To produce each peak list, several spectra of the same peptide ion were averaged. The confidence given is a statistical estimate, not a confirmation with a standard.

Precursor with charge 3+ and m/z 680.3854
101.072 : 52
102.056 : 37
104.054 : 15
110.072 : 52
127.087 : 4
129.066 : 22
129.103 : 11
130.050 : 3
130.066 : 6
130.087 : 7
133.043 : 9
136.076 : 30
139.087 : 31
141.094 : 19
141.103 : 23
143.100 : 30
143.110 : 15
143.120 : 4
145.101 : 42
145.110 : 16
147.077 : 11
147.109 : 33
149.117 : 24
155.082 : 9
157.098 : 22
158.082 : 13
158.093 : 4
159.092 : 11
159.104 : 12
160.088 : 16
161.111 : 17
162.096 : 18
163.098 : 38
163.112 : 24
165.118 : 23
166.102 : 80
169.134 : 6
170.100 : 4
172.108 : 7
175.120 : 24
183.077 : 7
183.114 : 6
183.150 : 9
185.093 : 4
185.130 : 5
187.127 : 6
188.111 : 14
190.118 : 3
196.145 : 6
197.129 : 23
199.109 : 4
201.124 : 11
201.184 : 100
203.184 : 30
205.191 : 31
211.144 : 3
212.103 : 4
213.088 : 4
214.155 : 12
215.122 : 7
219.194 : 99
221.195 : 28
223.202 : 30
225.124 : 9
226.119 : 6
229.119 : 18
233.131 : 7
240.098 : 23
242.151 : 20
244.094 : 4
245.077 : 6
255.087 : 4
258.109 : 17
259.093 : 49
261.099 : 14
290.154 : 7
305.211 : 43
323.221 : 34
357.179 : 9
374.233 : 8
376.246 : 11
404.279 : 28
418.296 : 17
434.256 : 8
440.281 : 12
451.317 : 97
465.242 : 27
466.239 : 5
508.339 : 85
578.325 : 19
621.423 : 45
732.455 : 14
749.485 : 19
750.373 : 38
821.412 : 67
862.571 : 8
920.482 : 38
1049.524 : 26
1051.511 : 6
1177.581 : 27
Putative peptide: [+304.2054]-C[+57.0215]IGN[+0.9840]AVEQIQLGK[+304.2054]
Confidence: 99%
PTMs: an iTRAQ 8-plex tag on the N-terminus, carbamidomethylation on C1, deamidation on N4 and an iTRAQ 8-plex tag on K13
Elemental formula: C74[13C]14H151N23[15N]2O27S
Calculated mass: 2038.1342 Da
From protein: 3-oxoacyl-[acyl-carrier-protein] synthase 1 (fabB, P0A953)
Assignments: 451.317 y1 | 508.339 y2 | 621.423 y3 | 749.485 y4 | 862.571 y5 | 465.242 b1 | 578.325 b2 | 750.373 b4 | 821.412 b5 | 920.482 b6 | 1049.524 b7 | 1177.581 b8 | 732.455 y4-NH3 | 244.094 int. GN[+0.9840]A | 357.179 int. VEQ | 101.072 imm. Q | 102.056 imm. E | 133.043 imm. C(cam) | 305.211 cleaved tag | 466.239 b1 M+1

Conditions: Sample: Escherichia coli. Fragmentation technique: HCD.